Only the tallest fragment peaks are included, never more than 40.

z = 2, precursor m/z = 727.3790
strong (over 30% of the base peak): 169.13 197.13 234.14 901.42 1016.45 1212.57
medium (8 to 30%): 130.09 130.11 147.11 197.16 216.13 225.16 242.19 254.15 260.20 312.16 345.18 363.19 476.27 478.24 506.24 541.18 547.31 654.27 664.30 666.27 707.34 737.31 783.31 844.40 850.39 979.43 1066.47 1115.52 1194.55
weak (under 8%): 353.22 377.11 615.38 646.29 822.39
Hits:
  LKPVDGHC(cam)ALESK | very strong
Modified residues: carbamidomethylation on C8 | Formula: C62H104N18O20S | Theoretical neutral mass: 1452.7395 Da | Error: +2.7 ppm | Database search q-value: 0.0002 | Protein: Factor VII-activating protease (HABP2, A0A5F5PJC3) | Location: 376-388 | Species: Equus caballus | Precursor neutral mass: 1452.743 Da | Order not shown by the fragments: L1-K2
Annotated peaks: y1-NH3 130.09; y1 147.11; internal-PV-CO 169.13; internal-PV 197.13; y2-H2O 216.13; b2-NH3 225.16; y2 234.14; b2 242.19; internal-PVD 312.16; y3-H2O 345.18; y3 363.19; y4 476.27; internal-PVDGH 506.24; y5 547.31; internal-PVDGHC(cam) 666.27; y6 707.34; y7 844.40; y8 901.42; y9 1016.45; y10 1115.52; y11-H2O 1194.55; y11 1212.57

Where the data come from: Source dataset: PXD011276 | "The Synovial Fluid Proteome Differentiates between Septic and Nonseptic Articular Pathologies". Sample from Equus caballus. Conditions of this sample: material: synovial fluid; health: osteochondrosis; extract: ProteoMiner low-abundance protein enrichment, on-bead tryptic digest. Protease for the digest: trypsin. For these measurements the instrument was Q Exactive.